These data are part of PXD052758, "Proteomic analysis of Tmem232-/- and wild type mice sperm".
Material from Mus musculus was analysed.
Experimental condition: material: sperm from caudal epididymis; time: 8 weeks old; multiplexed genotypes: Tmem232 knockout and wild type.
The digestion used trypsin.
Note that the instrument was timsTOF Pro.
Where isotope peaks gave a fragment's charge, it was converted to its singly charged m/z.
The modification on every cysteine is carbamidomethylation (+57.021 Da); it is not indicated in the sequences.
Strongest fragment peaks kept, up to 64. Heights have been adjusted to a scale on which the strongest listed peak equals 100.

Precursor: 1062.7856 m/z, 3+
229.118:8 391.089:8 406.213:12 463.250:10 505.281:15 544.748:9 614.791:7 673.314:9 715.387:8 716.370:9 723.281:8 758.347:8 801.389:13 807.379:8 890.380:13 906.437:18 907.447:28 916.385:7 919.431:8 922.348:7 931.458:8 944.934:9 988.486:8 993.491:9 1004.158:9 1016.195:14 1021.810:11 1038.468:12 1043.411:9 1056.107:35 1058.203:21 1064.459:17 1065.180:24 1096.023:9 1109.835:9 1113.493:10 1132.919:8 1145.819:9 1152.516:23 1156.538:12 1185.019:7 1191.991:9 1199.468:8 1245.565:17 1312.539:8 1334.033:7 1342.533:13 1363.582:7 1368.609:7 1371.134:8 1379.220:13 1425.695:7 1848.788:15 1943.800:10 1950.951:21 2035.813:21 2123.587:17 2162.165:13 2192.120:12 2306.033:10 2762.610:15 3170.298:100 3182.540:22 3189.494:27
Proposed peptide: VEVYHEGSWGTVCDDNWDMTDANVVCK (0.60)
Neutral mass: 3185.335 Da
Identified fragments: 229.12 (b2), 406.21 (y3), 505.28 (y4), 906.44 (y8), 1245.57 (b11)